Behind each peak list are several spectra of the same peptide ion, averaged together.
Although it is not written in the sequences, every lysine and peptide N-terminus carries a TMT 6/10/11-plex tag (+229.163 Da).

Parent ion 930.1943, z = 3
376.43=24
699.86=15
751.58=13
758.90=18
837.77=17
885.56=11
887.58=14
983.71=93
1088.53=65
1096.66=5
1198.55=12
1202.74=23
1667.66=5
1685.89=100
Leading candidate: ALVNM(ox)ISNPVNSTVPIAAEVFK
Confidence in the match: strong
Modified residues: oxidation on M5
Molecular formula: C120[13C]8H212N28[15N]2O36S
Calculated mass: 2787.5610 Da
Cleavages seen: 7 of 21
Stretches of unproven order: A1-I6, S7-N8, P9-N11, S12-T13, P15-A17, E19-K22
Fragment matches:
751.58 → y4
1202.74 → y9
887.58 → b6
1088.53 → b8
699.86 → b11++
1685.89 → b14
983.71 → b17++
1667.66 → b14-H2O
376.43 → y1 or y4++

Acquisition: The specimen is from Zea mays. Which fragmentation method? CID. Expect fragment mass errors of up to 0.5 m/z.